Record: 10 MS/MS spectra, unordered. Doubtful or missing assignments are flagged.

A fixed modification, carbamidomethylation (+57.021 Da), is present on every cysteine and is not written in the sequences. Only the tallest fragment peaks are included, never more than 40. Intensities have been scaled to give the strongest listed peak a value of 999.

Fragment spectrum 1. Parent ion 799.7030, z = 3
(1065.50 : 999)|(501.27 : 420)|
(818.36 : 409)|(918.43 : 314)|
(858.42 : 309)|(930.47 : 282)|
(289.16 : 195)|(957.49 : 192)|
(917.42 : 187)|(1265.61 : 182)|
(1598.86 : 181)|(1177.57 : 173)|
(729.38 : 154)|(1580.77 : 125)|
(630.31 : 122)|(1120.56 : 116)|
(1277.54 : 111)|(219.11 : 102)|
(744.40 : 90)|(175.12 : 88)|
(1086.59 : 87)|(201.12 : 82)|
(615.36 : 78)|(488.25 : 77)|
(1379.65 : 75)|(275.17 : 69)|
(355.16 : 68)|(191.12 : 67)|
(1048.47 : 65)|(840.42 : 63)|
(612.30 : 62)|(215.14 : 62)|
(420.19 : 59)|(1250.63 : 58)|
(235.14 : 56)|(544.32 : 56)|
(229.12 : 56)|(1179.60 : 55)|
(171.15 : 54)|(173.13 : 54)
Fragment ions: {"275.17": "y2", "501.27": "y4", "630.31": "y5", "729.38": "y6", "858.42": "y7", "957.49": "y8", "1120.56": "y9", "1277.54": "b11", "612.30": "y5-H2O", "840.42": "y7-H2O", "215.14": "a2", "355.16": "int(PEQ)"}
Plausible peptides:
#1 ELAFEQMNNAEYVEVEPEQK (probable)
Elemental formula: C104H157N25O38S | Backbone bonds with an ion: 7 of 19 | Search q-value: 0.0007 | Organism: Enterobacter cloacae

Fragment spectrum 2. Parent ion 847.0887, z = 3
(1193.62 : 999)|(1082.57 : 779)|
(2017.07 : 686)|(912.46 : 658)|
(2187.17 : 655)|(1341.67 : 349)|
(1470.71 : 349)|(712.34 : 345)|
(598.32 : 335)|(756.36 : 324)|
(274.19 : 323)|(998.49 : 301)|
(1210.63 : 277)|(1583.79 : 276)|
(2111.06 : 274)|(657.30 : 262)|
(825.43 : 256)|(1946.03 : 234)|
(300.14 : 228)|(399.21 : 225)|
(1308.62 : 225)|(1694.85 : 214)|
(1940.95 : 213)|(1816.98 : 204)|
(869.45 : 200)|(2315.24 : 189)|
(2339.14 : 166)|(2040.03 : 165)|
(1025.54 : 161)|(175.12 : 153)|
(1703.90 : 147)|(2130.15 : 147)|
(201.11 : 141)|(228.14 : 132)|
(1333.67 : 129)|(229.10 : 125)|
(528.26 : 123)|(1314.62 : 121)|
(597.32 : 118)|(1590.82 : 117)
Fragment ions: {"175.12": "y1", "399.21": "y3", "597.32": "y5", "712.34": "y6", "825.43": "y7", "912.46": "y8", "1025.54": "y9", "1082.57": "y10", "1210.63": "y11", "1341.67": "y12", "1470.71": "y13", "1583.79": "y14", "1940.95": "y17", "2111.06": "y19", "2339.14": "y21", "2040.03": "b19", "201.11": "int(PM-CO)", "229.10": "int(PM)", "300.14": "int(PMA)", "657.30": "int(PMAVEE)"}
Plausible peptides:
#1 ISPMAVEEVIEMQGLSLDPTSHR (confident)
Elemental formula: C108H179N29O37S2 | Backbone bonds with an ion: 16 of 22 | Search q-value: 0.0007

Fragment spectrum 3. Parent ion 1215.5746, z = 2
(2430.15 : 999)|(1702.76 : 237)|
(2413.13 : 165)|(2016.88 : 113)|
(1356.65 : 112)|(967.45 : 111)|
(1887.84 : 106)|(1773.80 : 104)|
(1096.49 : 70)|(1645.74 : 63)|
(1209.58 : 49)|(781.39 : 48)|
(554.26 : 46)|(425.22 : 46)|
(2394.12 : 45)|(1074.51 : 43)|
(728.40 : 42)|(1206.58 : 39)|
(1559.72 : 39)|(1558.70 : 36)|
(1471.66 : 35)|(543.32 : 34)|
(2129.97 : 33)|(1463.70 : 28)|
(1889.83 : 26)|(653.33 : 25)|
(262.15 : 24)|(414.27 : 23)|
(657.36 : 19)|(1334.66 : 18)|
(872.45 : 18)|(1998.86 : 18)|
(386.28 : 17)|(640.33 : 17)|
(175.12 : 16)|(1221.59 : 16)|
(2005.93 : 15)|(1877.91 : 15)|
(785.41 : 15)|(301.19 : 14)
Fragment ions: {"175.12": "y1", "262.15": "y2", "425.22": "y3", "554.26": "y4", "653.33": "y5", "781.39": "y6", "967.45": "y8", "1096.49": "y9", "1209.58": "y10", "1356.65": "y11", "1558.70": "y13", "1645.74": "y14", "1702.76": "y15", "1773.80": "y16", "1887.84": "y17", "2016.88": "y18", "2129.97": "y19", "301.19": "b3", "414.27": "b4", "543.32": "b5", "657.36": "b6", "728.40": "b7", "785.41": "b8", "872.45": "b9", "1074.51": "b11", "1221.59": "b12", "1334.66": "b13", "1463.70": "b14", "2005.93": "b19", "1998.86": "y18-H2O", "640.33": "b6-NH3", "386.28": "a4", "1206.58": "prec-H2O 2+", "2430.15": "prec", "1559.72": "y13 isotope"}
Plausible peptides:
#1 KATIENAGSSDFLEGEQVEYSR (confident)
Elemental formula: C103H160N28O40 | Backbone bonds with an ion: 17 of 21 | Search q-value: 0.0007 | Organism: Enterobacter cloacae

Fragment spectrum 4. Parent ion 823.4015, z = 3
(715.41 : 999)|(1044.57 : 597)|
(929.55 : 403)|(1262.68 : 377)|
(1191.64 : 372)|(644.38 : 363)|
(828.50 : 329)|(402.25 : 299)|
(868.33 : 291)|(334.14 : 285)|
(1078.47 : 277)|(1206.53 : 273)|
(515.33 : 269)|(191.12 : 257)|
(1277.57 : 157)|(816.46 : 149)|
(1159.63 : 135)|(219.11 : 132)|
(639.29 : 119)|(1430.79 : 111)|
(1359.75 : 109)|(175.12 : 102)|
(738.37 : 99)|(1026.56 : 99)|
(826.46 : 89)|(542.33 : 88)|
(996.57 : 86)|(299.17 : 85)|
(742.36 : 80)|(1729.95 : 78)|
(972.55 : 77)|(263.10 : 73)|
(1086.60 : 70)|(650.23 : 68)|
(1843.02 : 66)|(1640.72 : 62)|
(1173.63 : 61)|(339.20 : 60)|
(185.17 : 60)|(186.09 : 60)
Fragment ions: {"175.12": "y1", "402.25": "y4", "515.33": "y5", "644.38": "y6", "715.41": "y7", "828.50": "y8", "929.55": "y9", "1044.57": "y10", "1191.64": "y11", "1262.68": "y12", "219.11": "b2", "334.14": "b3", "868.33": "b7", "1078.47": "b9", "1206.53": "b10", "1277.57": "b11", "639.29": "b11 2+", "1640.72": "b14", "1026.56": "y10-H2O", "1173.63": "y11-H2O", "191.12": "a2", "263.10": "int(FD)", "339.20": "int(PLQ)"}
Plausible peptides:
#1 AFDMCKDPLQAFDTLAELGVAR (possible)
#2 AFDMCKDPIQAFDTLAELGVAR (possible)
These differ only by I and L, which have the same mass.

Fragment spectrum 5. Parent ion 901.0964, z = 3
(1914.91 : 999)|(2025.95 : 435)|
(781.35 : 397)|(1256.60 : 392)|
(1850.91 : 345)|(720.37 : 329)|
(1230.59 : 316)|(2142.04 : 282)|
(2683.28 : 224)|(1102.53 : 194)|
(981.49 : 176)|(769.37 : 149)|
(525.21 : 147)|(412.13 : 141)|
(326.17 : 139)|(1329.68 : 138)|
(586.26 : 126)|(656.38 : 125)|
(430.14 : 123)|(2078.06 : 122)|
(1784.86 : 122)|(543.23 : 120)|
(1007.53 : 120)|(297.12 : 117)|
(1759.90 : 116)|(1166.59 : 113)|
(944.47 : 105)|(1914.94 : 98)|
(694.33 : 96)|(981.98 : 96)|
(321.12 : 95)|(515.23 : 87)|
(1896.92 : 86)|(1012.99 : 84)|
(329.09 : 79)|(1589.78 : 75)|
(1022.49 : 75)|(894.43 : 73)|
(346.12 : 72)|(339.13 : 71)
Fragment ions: {"720.37": "y6", "944.47": "y8", "1102.53": "y10", "1230.59": "y12", "1914.91": "y18", "2142.04": "y20", "346.12": "b3", "656.38": "y6-CH4SO", "1166.59": "y12-CH4SO", "1850.91": "y18-CH4SO", "2025.95": "y19-NH3", "1012.99": "y19-H2O 2+", "329.09": "b3-NH3", "430.14": "b4-NH3", "543.23": "b5-NH3", "769.37": "b7-H2O", "326.17": "int(PLD)", "586.26": "int(PLDME)"}
Plausible peptides:
#1 QGCTIVQPLDMEVGAGTSHPM[Oxidation]TSLR (probable)
Elemental formula: C111H185N33O39S3 | Backbone bonds with an ion: 7 of 24 | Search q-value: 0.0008 | Organism: Enterobacter cloacae

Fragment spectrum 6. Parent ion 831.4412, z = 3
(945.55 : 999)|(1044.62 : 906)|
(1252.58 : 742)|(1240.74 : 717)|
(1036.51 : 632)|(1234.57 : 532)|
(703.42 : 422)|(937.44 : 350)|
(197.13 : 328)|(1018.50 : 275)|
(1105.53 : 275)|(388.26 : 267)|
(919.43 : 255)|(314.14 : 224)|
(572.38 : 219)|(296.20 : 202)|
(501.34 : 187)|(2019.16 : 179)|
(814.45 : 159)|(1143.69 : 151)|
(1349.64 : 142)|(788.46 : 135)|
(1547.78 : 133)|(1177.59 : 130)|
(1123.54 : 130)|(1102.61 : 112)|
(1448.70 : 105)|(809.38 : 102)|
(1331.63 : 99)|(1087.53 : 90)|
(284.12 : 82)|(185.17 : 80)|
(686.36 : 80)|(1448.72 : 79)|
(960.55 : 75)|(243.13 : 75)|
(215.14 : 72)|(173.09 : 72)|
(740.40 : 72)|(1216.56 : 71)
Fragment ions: {"388.26": "y4", "501.34": "y5", "572.38": "y6", "703.42": "y7", "945.55": "y9", "1044.62": "y10", "1143.69": "y11", "1240.74": "y12", "809.38": "b7", "937.44": "b9", "1036.51": "b10", "1123.54": "b11", "1252.58": "b12", "1349.64": "b13", "1448.70": "b14", "1547.78": "b15", "814.45": "y8-H2O", "284.12": "b3-H2O", "919.43": "b9-H2O", "1018.50": "b10-H2O", "1105.53": "b11-H2O", "1234.57": "b12-H2O", "1331.63": "b13-H2O", "173.09": "a2", "197.13": "int(PV)", "215.14": "int(TL)", "243.13": "int(LE)", "296.20": "int(PVV)", "314.14": "int(SEP)"}
Plausible peptides:
#1 EATLEQHGAVSEPVVIEMAIGALK (confident)
Elemental formula: C109H182N28O36S | Backbone bonds with an ion: 12 of 23 | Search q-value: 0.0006

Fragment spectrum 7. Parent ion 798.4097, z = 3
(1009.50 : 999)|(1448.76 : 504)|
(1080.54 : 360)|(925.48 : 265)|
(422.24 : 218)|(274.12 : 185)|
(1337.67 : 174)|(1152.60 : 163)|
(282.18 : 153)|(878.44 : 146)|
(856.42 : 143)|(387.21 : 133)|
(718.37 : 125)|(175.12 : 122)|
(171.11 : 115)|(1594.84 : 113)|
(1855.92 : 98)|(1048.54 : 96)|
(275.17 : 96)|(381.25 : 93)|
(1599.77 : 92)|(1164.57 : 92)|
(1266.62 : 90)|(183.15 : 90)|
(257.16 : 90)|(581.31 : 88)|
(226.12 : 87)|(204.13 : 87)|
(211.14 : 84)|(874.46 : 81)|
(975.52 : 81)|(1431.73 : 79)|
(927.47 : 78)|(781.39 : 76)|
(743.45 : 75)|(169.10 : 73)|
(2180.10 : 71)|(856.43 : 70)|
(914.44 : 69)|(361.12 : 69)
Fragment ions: {"204.13": "y2", "275.17": "y3", "422.24": "y4", "925.48": "y8", "1152.60": "y10", "1448.76": "y14", "274.12": "b2", "387.21": "b3", "257.16": "y3-H2O", "1431.73": "y14-NH3", "856.42": "b8-H2O", "927.47": "b9-H2O", "1337.67": "b14-H2O", "226.12": "int(PAG)"}
Plausible peptides:
#1 LCLVTDATAPAGANIDQFIFAGK (probable)
Elemental formula: C107H169N27O33S | Backbone bonds with an ion: 8 of 22 | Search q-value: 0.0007

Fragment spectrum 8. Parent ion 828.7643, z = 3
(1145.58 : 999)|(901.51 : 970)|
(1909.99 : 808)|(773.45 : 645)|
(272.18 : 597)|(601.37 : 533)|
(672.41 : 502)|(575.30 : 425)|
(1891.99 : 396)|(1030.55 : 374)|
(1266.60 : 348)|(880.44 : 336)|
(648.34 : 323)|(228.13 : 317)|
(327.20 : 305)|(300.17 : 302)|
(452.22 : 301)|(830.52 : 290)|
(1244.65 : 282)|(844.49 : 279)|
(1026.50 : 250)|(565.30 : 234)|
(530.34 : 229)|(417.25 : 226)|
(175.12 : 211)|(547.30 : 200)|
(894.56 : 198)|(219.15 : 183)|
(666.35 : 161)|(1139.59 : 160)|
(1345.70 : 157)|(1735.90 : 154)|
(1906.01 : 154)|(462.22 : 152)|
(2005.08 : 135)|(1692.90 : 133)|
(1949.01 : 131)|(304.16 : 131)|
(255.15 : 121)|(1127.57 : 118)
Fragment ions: {"175.12": "y1", "304.16": "y2", "417.25": "y3", "530.34": "y4", "601.37": "y5", "672.41": "y6", "773.45": "y7", "844.49": "y8", "901.51": "y9", "1030.55": "y10", "1145.58": "y11", "1244.65": "y12", "1345.70": "y13", "1909.99": "y19", "300.17": "b2", "575.30": "b5", "1026.50": "b10", "1139.59": "b11", "1127.57": "y11-H2O", "1891.99": "y19-H2O", "272.18": "a2", "547.30": "a5", "452.22": "int(PPAGE)", "565.30": "int(PPAGEL)"}
Plausible peptides:
#1 WIFGAPPAGELTVDEGATAAILER (confident)
Elemental formula: C113H174N28O35 | Backbone bonds with an ion: 16 of 23 | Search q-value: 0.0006

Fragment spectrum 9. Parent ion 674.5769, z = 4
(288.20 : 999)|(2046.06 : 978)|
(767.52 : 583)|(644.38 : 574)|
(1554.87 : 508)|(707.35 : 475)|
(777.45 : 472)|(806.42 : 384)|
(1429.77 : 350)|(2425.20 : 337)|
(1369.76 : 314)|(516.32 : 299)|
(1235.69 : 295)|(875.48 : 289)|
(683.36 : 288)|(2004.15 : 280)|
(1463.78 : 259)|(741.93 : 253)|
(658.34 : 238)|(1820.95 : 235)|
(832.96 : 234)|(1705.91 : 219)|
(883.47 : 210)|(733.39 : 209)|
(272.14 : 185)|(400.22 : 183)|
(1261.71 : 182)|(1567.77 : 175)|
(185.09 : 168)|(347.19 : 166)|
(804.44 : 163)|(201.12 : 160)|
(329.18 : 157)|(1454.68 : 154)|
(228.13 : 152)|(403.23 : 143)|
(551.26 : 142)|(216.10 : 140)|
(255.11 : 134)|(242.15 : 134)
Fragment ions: {"288.20": "y2", "403.23": "y3", "516.32": "y4", "644.38": "y5", "1235.69": "y10", "1429.77": "y12", "1705.91": "y14", "1820.95": "y15", "2046.06": "y17"}
Plausible peptides:
#1 ASENM[Oxidation]TPQDYIGHHLNNLQLDLR (probable)
Elemental formula: C114H179N35O39S | Backbone bonds with an ion: 9 of 22 | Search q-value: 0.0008 | Organism: Enterobacter cloacae

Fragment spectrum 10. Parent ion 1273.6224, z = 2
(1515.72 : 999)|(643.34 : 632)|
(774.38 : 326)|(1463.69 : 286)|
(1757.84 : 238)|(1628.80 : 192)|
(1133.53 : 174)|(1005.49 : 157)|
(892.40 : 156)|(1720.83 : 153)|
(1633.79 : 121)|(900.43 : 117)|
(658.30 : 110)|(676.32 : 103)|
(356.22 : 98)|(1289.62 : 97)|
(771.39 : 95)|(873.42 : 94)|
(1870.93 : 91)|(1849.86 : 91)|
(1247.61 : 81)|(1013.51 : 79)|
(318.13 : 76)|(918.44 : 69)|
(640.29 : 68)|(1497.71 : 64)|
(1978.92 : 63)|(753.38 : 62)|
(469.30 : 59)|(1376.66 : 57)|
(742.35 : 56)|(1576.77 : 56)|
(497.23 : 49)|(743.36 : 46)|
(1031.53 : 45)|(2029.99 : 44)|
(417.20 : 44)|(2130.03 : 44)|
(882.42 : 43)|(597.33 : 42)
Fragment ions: {"643.34": "y6", "774.38": "y7", "1133.53": "y10", "1289.62": "y12", "1515.72": "y14", "1628.80": "y15", "1757.84": "y16", "1870.93": "y17", "2130.03": "y20", "318.13": "b3", "417.20": "b4", "676.32": "b7", "918.44": "b9", "1031.53": "b10", "1497.71": "y14-H2O", "658.30": "b7-H2O", "771.39": "b8-H2O", "900.43": "b9-H2O", "1013.51": "b10-H2O", "356.22": "int(IEL)", "497.23": "int(PGDNI)"}
Plausible peptides:
#1 TTDVTGTIELPEGVEMVMPGDNIK (probable)
Elemental formula: C108H180N26O40S2 | Backbone bonds with an ion: 10 of 23 | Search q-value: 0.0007

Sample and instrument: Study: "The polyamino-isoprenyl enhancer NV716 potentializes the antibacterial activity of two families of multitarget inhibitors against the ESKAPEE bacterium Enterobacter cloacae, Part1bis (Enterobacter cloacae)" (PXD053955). The sample analysed here came from Enterobacter cloacae. For digestion, trypsin was used. Spectra from Q Exactive Plus. Processing: isotope clusters collapsed and converted to charge 1; other peaks left as measured.